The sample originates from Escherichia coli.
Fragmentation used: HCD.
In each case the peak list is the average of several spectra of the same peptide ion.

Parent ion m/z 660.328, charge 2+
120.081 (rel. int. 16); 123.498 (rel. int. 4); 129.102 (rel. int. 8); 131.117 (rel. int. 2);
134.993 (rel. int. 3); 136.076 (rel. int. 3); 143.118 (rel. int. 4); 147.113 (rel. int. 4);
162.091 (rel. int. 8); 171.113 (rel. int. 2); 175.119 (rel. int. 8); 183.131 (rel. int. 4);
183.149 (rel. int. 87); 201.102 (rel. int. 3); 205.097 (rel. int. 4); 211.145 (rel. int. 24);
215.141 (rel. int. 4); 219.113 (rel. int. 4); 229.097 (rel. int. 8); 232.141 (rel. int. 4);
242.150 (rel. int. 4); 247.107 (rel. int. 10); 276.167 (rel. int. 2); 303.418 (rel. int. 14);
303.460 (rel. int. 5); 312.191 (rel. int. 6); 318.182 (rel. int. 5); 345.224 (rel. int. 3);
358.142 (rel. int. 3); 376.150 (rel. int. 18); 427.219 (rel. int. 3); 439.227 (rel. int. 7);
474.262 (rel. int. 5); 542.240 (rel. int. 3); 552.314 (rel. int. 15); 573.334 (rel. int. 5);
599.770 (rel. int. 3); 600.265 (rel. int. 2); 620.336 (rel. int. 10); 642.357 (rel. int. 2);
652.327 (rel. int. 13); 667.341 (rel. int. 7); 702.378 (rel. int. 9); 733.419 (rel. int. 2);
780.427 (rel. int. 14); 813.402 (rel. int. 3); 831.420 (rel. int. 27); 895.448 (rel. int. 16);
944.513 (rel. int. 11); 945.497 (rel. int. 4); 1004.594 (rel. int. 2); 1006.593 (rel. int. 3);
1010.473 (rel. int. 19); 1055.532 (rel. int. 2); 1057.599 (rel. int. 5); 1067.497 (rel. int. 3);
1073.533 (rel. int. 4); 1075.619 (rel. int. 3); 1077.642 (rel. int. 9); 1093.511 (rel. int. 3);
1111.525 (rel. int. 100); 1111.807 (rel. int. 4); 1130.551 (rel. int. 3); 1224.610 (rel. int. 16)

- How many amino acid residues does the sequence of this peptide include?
  11 residues.

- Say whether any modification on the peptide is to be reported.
  Yes, the peptide bears acetylation on the N-terminus.

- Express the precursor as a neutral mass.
  From (m/z − 1.00728) × 2 we get 1318.641 Da.

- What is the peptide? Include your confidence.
  (ac)-FGEIEEVELGR - 99%

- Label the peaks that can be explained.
  120.081,Imm-F
162.091,a1
175.119,y1
219.113,a2
229.097,b2-H2O
232.141,y2
247.107,b2
345.224,y3
358.142,b3-H2O
376.150,b3
474.262,y4
573.334,y5
600.265,b5-H2O
702.378,y6
813.402,y7-H2O
831.420,y7
944.513,y8
1055.532,y9-H2O
1073.533,y9
1130.551,y10

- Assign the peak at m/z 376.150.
  The annotation at m/z 376.150 is b3, which stands for the first 3 residues (FGE), charge 1+.

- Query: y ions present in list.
  y1, y2, y3, y4, y5, y6, y7, y8, y9 and y10.

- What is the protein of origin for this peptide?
  Dihydrolipoyllysine-residue acetyltransferase component of pyruvate dehydrogenase complex (aceF, P06959), residues 397 to 407.

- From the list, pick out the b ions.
  b2 and b3.